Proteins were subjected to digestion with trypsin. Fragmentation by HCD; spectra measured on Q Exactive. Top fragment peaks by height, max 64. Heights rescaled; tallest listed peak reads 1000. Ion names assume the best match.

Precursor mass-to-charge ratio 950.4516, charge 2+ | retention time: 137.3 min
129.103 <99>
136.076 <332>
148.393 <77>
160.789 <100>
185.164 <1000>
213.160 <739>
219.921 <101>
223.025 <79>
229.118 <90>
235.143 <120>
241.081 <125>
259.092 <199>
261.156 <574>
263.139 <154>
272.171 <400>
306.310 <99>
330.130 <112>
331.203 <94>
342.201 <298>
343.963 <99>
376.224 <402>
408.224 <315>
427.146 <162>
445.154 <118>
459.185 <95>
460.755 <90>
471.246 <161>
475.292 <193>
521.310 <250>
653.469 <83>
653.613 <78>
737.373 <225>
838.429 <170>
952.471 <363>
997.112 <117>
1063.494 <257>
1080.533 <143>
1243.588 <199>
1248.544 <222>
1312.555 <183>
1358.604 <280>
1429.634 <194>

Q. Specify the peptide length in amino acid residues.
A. Peptide length = 17 residues.

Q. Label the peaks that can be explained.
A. [(261.156, "y3+"), (408.224, "y4+"), (521.310, "y5+"), (737.373, "y7+"), (838.429, "y8+"), (952.471, "y9+"), (1080.533, "y10+"), (1243.588, "y11+"), (1358.604, "y12+"), (1429.634, "y13+"), (213.160, "b2+"), (342.201, "b3+"), (471.246, "b4+"), (129.103, "y1-H2O+"), (1063.494, "y10-NH3+"), (185.164, "a2+"), (229.118, "int. VE"), (241.081, "int. EE-H2O"), (259.092, "int. EE"), (330.130, "int. EEA"), (445.154, "int. EEAD"), (136.076, "imm(Y)")]

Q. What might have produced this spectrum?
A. LVEEADYQNTSELFGGK 99%

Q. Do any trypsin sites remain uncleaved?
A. No missed sites.

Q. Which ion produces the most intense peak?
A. m/z 185.164 is identified as a2+, representing the first 2 residues (LV), charge 1+, minus CO.

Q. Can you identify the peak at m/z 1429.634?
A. The peak at m/z 1429.634 is assigned to y13+, which represents the last 13 residues (ADYQNTSELFGGK), charge 1+.

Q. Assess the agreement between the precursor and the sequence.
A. The theoretical value, m/z 950.4522, yields a relative error of -0.6 ppm.